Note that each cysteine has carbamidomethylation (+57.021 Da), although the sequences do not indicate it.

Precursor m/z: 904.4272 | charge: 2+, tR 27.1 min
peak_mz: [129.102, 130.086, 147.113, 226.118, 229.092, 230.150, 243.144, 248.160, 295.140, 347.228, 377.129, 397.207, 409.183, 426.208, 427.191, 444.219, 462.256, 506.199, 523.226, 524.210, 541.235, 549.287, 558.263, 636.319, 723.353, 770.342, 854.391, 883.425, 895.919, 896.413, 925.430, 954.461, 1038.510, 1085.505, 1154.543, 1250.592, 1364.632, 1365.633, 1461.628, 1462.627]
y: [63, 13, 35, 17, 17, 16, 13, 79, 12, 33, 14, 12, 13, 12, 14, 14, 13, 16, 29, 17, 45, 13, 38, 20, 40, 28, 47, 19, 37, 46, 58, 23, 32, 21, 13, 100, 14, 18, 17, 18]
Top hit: KNNSNPDLAMSSSDVTK
Posterior probability: 99%
PTMs: none
Elemental formula: C72H122N22O30S
Bond coverage: 13 of 16
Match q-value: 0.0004
Precursor neutral mass: 1806.840 Da
Assigned peaks: y1 +K 147.113 | y2 +T 248.160 | y3 +V 347.228 | y4 +D 462.256 | y5 +S 549.287 | y6 +S 636.319 | y7 +S 723.353 | y8 +M 854.391 | y9 +A 925.430 | y10 +L 1038.510 | y12 +PD 1250.592 | y13 +N 1364.632 | b2 +KN 243.144 | b4 +NS 444.219 | b5 +N 558.263 | b7 +PD 770.342 | b8 +L 883.425 | b9 +A 954.461 | b10 +M 1085.505 | b14 1461.628 | y1-H2O 129.102 | y1-NH3 130.086 | y2-H2O 230.150 | b2-NH3 226.118 | b4-H2O 426.208 | b4-NH3 427.191 | b5-NH3 541.235 | precursor-NH3++ 895.919 | internal NN 229.092 | internal SSSD 377.129 | internal PDLA 397.207 | precursor-NH3++ iso1 896.413 | y13 iso1 1365.633 | b14 iso1 1462.627

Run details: Cleavage enzyme: trypsin. Recorded on Orbitrap Fusion.